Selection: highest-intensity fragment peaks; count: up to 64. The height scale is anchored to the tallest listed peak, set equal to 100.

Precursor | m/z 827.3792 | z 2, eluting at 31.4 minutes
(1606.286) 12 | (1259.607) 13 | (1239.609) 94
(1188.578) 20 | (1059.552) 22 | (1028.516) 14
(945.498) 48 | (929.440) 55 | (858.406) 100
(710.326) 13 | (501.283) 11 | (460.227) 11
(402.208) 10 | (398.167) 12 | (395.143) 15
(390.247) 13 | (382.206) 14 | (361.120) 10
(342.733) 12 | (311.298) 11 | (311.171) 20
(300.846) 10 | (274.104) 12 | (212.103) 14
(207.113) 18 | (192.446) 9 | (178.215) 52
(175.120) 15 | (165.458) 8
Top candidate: SFC(cam)AENPEETVSKR
Match confidence: 0.99
Runners-up: -
Mods: carbamidomethylation on C3
Formula: C68H108N20O26S
Calculated monoisotopic mass: 1652.7464 Da
Precursor mass error: -1.6 ppm
Source protein: Arrestin-C (ARR3, P36575)
Protein positions: 145-158
Neutral mass: 1652.744 Da
Fragment annotation: 175.120: y(1); 207.113: a(2); 361.120: int. C(cam)AE; 390.247: y(3); 395.143: b(3); 710.326: y(12)^2; 945.498: y(8); 1059.552: y(9); 1188.578: y(10); 1259.607: y(11)
Probable second peptide in the scan: TDGAAPNVAPSDVGGGGGR (2+, m/z 827.89): 274.104: b(3); 460.227: y(6); 858.406: y(10); 929.440: y(11); 1028.516: y(12); 1239.609: y(14)

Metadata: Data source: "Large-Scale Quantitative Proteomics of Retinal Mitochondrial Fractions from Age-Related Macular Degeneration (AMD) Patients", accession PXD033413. The sample analysed here came from Homo sapiens. The sample: material: retinal pigment epithelium, organelle-enriched fraction; clinical group: early AMD (Minnesota Grading System stage 2). Digest: trypsin. The instrument used was Orbitrap Fusion Lumos.